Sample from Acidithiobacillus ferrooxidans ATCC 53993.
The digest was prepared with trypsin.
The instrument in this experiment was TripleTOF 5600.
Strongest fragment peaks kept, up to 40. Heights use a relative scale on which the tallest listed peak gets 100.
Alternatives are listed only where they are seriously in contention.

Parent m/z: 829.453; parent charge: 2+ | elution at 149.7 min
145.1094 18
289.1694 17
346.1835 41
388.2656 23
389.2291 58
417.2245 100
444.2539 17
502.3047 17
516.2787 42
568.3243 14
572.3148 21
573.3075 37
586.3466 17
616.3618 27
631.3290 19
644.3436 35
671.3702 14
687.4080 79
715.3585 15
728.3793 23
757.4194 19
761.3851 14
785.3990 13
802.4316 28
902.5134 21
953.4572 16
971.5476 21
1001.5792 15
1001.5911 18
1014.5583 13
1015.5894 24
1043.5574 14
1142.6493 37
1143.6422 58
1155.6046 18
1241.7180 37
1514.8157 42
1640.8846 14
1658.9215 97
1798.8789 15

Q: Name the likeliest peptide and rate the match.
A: (+144.10)-GSGAVGALVDALIQSR, probability 90%

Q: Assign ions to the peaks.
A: 145.1094 whole tag; 346.1835 b3; 417.2245 b4; 516.2787 b5; 573.3075 b6; 616.3618 y5; 644.3436 b7; 687.4080 y6; 757.4194 b8; 785.3990 y7-17; 802.4316 y7; 1142.6493 y11; 1241.7180 y12

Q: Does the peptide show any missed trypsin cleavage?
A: The peptide contains none.